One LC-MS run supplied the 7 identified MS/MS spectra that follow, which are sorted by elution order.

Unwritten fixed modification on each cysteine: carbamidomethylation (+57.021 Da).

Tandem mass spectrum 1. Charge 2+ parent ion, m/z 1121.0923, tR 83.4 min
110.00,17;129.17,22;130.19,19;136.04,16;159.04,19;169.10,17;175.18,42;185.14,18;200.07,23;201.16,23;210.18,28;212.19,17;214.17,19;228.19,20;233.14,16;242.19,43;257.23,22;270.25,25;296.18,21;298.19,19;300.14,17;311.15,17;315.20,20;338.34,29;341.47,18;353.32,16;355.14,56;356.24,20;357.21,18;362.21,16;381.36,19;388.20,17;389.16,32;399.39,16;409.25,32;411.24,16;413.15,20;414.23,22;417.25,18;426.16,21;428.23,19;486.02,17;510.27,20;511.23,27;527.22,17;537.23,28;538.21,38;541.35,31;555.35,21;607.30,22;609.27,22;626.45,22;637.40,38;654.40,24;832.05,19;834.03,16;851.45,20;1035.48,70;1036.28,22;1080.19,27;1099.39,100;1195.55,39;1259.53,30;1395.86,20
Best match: QLLAEVQSICPPGVTIM[+15.9949]NVR 90%
Molecular formula: C96H165N27O30S2 | Intensity explained: 39%
Interpreted peaks:
110.00,17 = n/a;129.17,22 = n/a;130.19,19 = n/a;136.04,16 = n/a;159.04,19 = n/a;169.10,17 = n/a;175.18,42 = y1;185.14,18 = n/a;200.07,23 = n/a;201.16,23 = n/a;210.18,28 = n/a;212.19,17 = n/a;214.17,19 = a2;228.19,20 = n/a;233.14,16 = n/a;242.19,43 = b2;257.23,22 = n/a;270.25,25 = n/a;296.18,21 = n/a;298.19,19 = n/a;300.14,17 = n/a;311.15,17 = n/a;315.20,20 = n/a;338.34,29 = b3-NH3;341.47,18 = n/a;353.32,16 = n/a;355.14,56 = b3;356.24,20 = n/a;357.21,18 = n/a;362.21,16 = n/a;381.36,19 = n/a;388.20,17 = y3;389.16,32 = n/a;399.39,16 = n/a;409.25,32 = b4-NH3;411.24,16 = n/a;413.15,20 = n/a;414.23,22 = n/a;417.25,18 = n/a;426.16,21 = b4;428.23,19 = n/a;486.02,17 = n/a;510.27,20 = n/a;511.23,27 = n/a;527.22,17 = a5;537.23,28 = b5-H2O;538.21,38 = b5-NH3;541.35,31 = y10-H2O(2+);555.35,21 = b5;607.30,22 = n/a;609.27,22 = n/a;626.45,22 = a6;637.40,38 = b6-NH3;654.40,24 = b6;832.05,19 = n/a;834.03,16 = n/a;851.45,20 = b8-H2O;1035.48,70 = n/a;1036.28,22 = n/a;1080.19,27 = n/a;1099.39,100 = y10;1195.55,39 = n/a;1259.53,30 = y11;1395.86,20 = n/a

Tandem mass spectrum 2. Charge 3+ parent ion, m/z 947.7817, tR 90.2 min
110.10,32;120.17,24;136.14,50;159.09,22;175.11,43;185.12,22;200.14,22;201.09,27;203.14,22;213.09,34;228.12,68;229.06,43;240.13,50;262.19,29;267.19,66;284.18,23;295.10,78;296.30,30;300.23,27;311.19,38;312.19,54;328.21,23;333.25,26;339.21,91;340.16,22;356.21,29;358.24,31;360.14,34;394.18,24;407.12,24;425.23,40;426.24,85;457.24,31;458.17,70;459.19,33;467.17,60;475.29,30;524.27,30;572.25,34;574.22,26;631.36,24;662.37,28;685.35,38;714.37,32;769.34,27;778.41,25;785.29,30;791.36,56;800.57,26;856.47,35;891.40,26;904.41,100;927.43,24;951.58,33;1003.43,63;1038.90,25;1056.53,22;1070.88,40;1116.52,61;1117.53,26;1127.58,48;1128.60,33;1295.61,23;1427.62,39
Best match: M[+15.9949]FYQDPFDVIIIGGGHAGTEAAM[+15.9949]AAAR 90%
Molecular formula: C125H189N33O39S2 | Intensity explained: 37%
Interpreted peaks:
110.10,32 = immonium H;120.17,24 = immonium F;136.14,50 = immonium Y;159.09,22 = y3(2+);175.11,43 = y1;185.12,22 = n/a;200.14,22 = n/a;201.09,27 = n/a;203.14,22 = n/a;213.09,34 = n/a;228.12,68 = y2-H2O;229.06,43 = n/a;240.13,50 = n/a;262.19,29 = n/a;267.19,66 = a2;284.18,23 = n/a;295.10,78 = b2;296.30,30 = n/a;300.23,27 = y3-NH3;311.19,38 = n/a;312.19,54 = n/a;328.21,23 = n/a;333.25,26 = n/a;339.21,91 = y7(2+);340.16,22 = n/a;356.21,29 = n/a;358.24,31 = n/a;360.14,34 = n/a;394.18,24 = n/a;407.12,24 = n/a;425.23,40 = n/a;426.24,85 = n/a;457.24,31 = n/a;458.17,70 = b3;459.19,33 = n/a;467.17,60 = n/a;475.29,30 = n/a;524.27,30 = y17(3+);572.25,34 = n/a;574.22,26 = n/a;631.36,24 = n/a;662.37,28 = n/a;685.35,38 = n/a;714.37,32 = y22(3+);769.34,27 = b13-H2O(2+);778.41,25 = b13(2+);785.29,30 = y17(2+);791.36,56 = n/a;800.57,26 = n/a;856.47,35 = n/a;891.40,26 = y19(2+);904.41,100 = b16(2+);927.43,24 = b7-H2O;951.58,33 = n/a;1003.43,63 = n/a;1038.90,25 = n/a;1056.53,22 = n/a;1070.88,40 = y22(2+);1116.52,61 = n/a;1117.53,26 = n/a;1127.58,48 = n/a;1128.60,33 = n/a;1295.61,23 = n/a;1427.62,39 = n/a

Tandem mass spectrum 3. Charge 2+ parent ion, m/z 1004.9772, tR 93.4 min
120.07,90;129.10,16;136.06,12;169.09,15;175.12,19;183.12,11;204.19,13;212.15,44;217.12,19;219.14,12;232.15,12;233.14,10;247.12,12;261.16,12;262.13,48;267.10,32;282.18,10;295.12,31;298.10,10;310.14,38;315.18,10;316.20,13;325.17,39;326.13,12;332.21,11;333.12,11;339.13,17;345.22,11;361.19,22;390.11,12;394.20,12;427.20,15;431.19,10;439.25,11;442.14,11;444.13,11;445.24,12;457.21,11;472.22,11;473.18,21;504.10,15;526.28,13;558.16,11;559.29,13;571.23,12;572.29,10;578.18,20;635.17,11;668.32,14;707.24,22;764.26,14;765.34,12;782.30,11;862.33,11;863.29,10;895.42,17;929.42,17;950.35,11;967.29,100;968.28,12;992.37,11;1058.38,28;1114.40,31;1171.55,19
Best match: [-17.0265]-QVVFNPNLFPYENMEGK 99%
Molecular formula: C93H133N21O27S | Intensity explained: 41%
Interpreted peaks:
120.07,90 = immonium F;129.10,16 = y1-H2O;136.06,12 = immonium Y;169.09,15 = n/a;175.12,19 = n/a;183.12,11 = a2;204.19,13 = y2;212.15,44 = n/a;217.12,19 = n/a;219.14,12 = n/a;232.15,12 = n/a;233.14,10 = n/a;247.12,12 = n/a;261.16,12 = n/a;262.13,48 = n/a;267.10,32 = n/a;282.18,10 = a3;295.12,31 = n/a;298.10,10 = n/a;310.14,38 = b3;315.18,10 = n/a;316.20,13 = n/a;325.17,39 = n/a;326.13,12 = n/a;332.21,11 = n/a;333.12,11 = y3;339.13,17 = n/a;345.22,11 = n/a;361.19,22 = n/a;390.11,12 = n/a;394.20,12 = n/a;427.20,15 = n/a;431.19,10 = n/a;439.25,11 = b4-H2O;442.14,11 = n/a;444.13,11 = n/a;445.24,12 = n/a;457.21,11 = b4;472.22,11 = n/a;473.18,21 = n/a;504.10,15 = n/a;526.28,13 = n/a;558.16,11 = n/a;559.29,13 = n/a;571.23,12 = b5;572.29,10 = n/a;578.18,20 = y5;635.17,11 = n/a;668.32,14 = b6;707.24,22 = y6;764.26,14 = b7-H2O;765.34,12 = n/a;782.30,11 = b7;862.33,11 = n/a;863.29,10 = n/a;895.42,17 = b8;929.42,17 = n/a;950.35,11 = y8-NH3;967.29,100 = y8;968.28,12 = y8 13C;992.37,11 = n/a;1058.38,28 = n/a;1114.40,31 = y9;1171.55,19 = n/a

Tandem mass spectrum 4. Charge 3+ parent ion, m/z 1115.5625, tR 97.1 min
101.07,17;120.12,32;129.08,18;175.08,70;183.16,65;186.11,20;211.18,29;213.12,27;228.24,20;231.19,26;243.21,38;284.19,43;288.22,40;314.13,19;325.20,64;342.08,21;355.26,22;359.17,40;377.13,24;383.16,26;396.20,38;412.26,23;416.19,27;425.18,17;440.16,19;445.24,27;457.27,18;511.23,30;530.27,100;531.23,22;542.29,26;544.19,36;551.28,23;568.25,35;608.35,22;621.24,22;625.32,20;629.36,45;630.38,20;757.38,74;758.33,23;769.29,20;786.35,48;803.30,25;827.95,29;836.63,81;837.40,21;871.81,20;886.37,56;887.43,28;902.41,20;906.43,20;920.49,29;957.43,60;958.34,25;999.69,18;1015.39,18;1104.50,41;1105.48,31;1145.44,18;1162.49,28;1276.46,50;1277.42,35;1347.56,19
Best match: FTQPFSLVNQPDAVGAPINAGDFAEQVNQIR with an M+1 precursor 90%
Molecular formula: C149H227N41O47 | Intensity explained: 53%
Interpreted peaks:
101.07,17 = n/a;120.12,32 = immonium F;129.08,18 = n/a;175.08,70 = y1;183.16,65 = n/a;186.11,20 = n/a;211.18,29 = n/a;213.12,27 = n/a;228.24,20 = n/a;231.19,26 = n/a;243.21,38 = n/a;284.19,43 = n/a;288.22,40 = y2;314.13,19 = n/a;325.20,64 = n/a;342.08,21 = n/a;355.26,22 = n/a;359.17,40 = b3-H2O;377.13,24 = b3;383.16,26 = n/a;396.20,38 = n/a;412.26,23 = n/a;416.19,27 = y3;425.18,17 = n/a;440.16,19 = n/a;445.24,27 = n/a;457.27,18 = n/a;511.23,30 = n/a;530.27,100 = y4;531.23,22 = y4 13C;542.29,26 = n/a;544.19,36 = n/a;551.28,23 = n/a;568.25,35 = n/a;608.35,22 = n/a;621.24,22 = b5;625.32,20 = n/a;629.36,45 = y5;630.38,20 = y5 13C;757.38,74 = y6;758.33,23 = y6 13C;769.29,20 = n/a;786.35,48 = n/a;803.30,25 = b7-H2O;827.95,29 = n/a;836.63,81 = y15(2+);837.40,21 = n/a;871.81,20 = y16(2+);886.37,56 = y7;887.43,28 = y7 13C;902.41,20 = b8-H2O;906.43,20 = n/a;920.49,29 = b8;957.43,60 = y8;958.34,25 = y8 13C;999.69,18 = n/a;1015.39,18 = n/a;1104.50,41 = y9;1105.48,31 = y9 13C;1145.44,18 = b10-NH3;1162.49,28 = b10;1276.46,50 = y11;1277.42,35 = y11 13C;1347.56,19 = y12

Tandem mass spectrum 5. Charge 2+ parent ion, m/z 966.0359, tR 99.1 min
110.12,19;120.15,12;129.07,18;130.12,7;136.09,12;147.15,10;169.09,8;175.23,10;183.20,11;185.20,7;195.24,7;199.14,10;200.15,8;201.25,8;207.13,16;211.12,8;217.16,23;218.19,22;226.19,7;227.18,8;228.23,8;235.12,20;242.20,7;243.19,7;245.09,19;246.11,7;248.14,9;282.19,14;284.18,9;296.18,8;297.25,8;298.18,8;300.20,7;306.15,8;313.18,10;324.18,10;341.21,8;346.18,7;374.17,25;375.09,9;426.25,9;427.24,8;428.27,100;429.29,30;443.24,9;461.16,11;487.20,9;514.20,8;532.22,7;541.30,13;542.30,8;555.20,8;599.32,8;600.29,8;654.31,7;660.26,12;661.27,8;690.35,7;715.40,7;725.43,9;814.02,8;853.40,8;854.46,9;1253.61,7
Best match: SFAPFESAQIQALIPLAK 99%
Molecular formula: C91H143N21O25 | Intensity explained: 40%
Interpreted peaks:
110.12,19 = n/a;120.15,12 = immonium F;129.07,18 = y1-H2O;130.12,7 = n/a;136.09,12 = n/a;147.15,10 = y1;169.09,8 = n/a;175.23,10 = n/a;183.20,11 = n/a;185.20,7 = n/a;195.24,7 = n/a;199.14,10 = n/a;200.15,8 = n/a;201.25,8 = y2-NH3;207.13,16 = a2;211.12,8 = n/a;217.16,23 = b2-H2O;218.19,22 = y2;226.19,7 = n/a;227.18,8 = n/a;228.23,8 = n/a;235.12,20 = b2;242.20,7 = n/a;243.19,7 = n/a;245.09,19 = n/a;246.11,7 = n/a;248.14,9 = n/a;282.19,14 = n/a;284.18,9 = n/a;296.18,8 = n/a;297.25,8 = n/a;298.18,8 = n/a;300.20,7 = n/a;306.15,8 = b3;313.18,10 = y3-H2O;324.18,10 = n/a;341.21,8 = n/a;346.18,7 = n/a;374.17,25 = n/a;375.09,9 = n/a;426.25,9 = n/a;427.24,8 = n/a;428.27,100 = y4;429.29,30 = y4 13C;443.24,9 = n/a;461.16,11 = n/a;487.20,9 = n/a;514.20,8 = n/a;532.22,7 = b5-H2O;541.30,13 = y5;542.30,8 = n/a;555.20,8 = n/a;599.32,8 = n/a;600.29,8 = n/a;654.31,7 = n/a;660.26,12 = n/a;661.27,8 = n/a;690.35,7 = n/a;715.40,7 = n/a;725.43,9 = y7;814.02,8 = n/a;853.40,8 = n/a;854.46,9 = n/a;1253.61,7 = n/a

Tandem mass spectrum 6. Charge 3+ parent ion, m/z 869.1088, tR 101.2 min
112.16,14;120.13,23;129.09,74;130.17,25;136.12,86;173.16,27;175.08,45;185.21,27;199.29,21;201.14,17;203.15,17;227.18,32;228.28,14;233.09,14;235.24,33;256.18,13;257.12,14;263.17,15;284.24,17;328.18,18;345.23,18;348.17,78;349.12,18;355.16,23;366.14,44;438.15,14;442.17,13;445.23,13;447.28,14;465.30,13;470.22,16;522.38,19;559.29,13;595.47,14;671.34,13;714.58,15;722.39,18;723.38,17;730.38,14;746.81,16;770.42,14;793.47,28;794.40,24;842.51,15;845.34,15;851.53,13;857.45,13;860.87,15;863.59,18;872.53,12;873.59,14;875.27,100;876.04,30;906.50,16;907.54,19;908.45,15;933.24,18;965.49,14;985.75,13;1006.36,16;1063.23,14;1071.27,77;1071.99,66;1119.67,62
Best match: TTYVPDDFTGSLHDALAIETLGIR 90%
Molecular formula: C116H181N29O39 | Intensity explained: 35% | From protein: Receptor-recognising protein Gp38 domain-containing protein (SPN3US_0155, G5DEP8) | Position in protein: 235-258
Interpreted peaks:
112.16,14 = n/a;120.13,23 = immonium F;129.09,74 = n/a;130.17,25 = n/a;136.12,86 = immonium Y;173.16,27 = y3(2+);175.08,45 = y1;185.21,27 = n/a;199.29,21 = n/a;201.14,17 = n/a;203.15,17 = b2;227.18,32 = n/a;228.28,14 = n/a;233.09,14 = n/a;235.24,33 = n/a;256.18,13 = n/a;257.12,14 = n/a;263.17,15 = n/a;284.24,17 = n/a;328.18,18 = y3-NH3;345.23,18 = y3;348.17,78 = b3-H2O;349.12,18 = n/a;355.16,23 = n/a;366.14,44 = b3;438.15,14 = n/a;442.17,13 = n/a;445.23,13 = n/a;447.28,14 = b4-H2O;465.30,13 = b4;470.22,16 = n/a;522.38,19 = n/a;559.29,13 = y5;595.47,14 = n/a;671.34,13 = y6-NH3;714.58,15 = y20(3+);722.39,18 = n/a;723.38,17 = n/a;730.38,14 = n/a;746.81,16 = n/a;770.42,14 = n/a;793.47,28 = n/a;794.40,24 = n/a;842.51,15 = n/a;845.34,15 = n/a;851.53,13 = n/a;857.45,13 = n/a;860.87,15 = n/a;863.59,18 = n/a;872.53,12 = y8;873.59,14 = n/a;875.27,100 = n/a;876.04,30 = n/a;906.50,16 = n/a;907.54,19 = y17(2+);908.45,15 = n/a;933.24,18 = n/a;965.49,14 = y18(2+);985.75,13 = y9;1006.36,16 = n/a;1063.23,14 = n/a;1071.27,77 = y20(2+);1071.99,66 = n/a;1119.67,62 = n/a

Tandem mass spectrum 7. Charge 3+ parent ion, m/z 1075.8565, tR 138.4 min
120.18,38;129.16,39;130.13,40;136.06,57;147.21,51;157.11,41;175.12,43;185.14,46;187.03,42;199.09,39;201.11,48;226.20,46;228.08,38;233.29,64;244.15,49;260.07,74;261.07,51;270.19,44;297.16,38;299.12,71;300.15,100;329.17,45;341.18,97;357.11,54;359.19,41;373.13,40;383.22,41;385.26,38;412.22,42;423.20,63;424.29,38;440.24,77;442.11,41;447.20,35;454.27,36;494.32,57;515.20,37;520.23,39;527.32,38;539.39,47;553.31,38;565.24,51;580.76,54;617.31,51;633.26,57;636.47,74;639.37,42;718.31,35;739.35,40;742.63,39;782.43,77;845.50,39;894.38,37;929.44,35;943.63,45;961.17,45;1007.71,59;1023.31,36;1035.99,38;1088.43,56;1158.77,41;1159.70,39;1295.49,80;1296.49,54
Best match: LFQEDPQTEAIVM[+15.9949]IGEIGGSAEEEAAAYIK 90%
Molecular formula: C141H221N33O51S | Intensity explained: 25%
Interpreted peaks:
120.18,38 = immonium F;129.16,39 = n/a;130.13,40 = n/a;136.06,57 = immonium Y;147.21,51 = y1;157.11,41 = n/a;175.12,43 = n/a;185.14,46 = n/a;187.03,42 = n/a;199.09,39 = n/a;201.11,48 = n/a;226.20,46 = n/a;228.08,38 = n/a;233.29,64 = n/a;244.15,49 = n/a;260.07,74 = y2;261.07,51 = n/a;270.19,44 = n/a;297.16,38 = n/a;299.12,71 = n/a;300.15,100 = n/a;329.17,45 = n/a;341.18,97 = n/a;357.11,54 = n/a;359.19,41 = n/a;373.13,40 = n/a;383.22,41 = n/a;385.26,38 = n/a;412.22,42 = n/a;423.20,63 = y3;424.29,38 = n/a;440.24,77 = n/a;442.11,41 = n/a;447.20,35 = n/a;454.27,36 = n/a;494.32,57 = y4;515.20,37 = n/a;520.23,39 = n/a;527.32,38 = n/a;539.39,47 = n/a;553.31,38 = n/a;565.24,51 = y5;580.76,54 = n/a;617.31,51 = n/a;633.26,57 = b5;636.47,74 = y6;639.37,42 = n/a;718.31,35 = n/a;739.35,40 = n/a;742.63,39 = n/a;782.43,77 = n/a;845.50,39 = n/a;894.38,37 = y8;929.44,35 = n/a;943.63,45 = n/a;961.17,45 = n/a;1007.71,59 = n/a;1023.31,36 = y9 or b19(2+);1035.99,38 = n/a;1088.43,56 = b9;1158.77,41 = n/a;1159.70,39 = n/a;1295.49,80 = y13;1296.49,54 = y13 13C

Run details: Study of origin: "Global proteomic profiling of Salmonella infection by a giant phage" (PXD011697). Taxon: Salmonella phage SPN3US. Conditions of this sample: material: cells; medium: M9CA medium with glucose. Digestion protease: trypsin. Data were collected on Orbitrap Fusion Lumos. Fragment masses are of low resolution, good to about 0.5 m/z.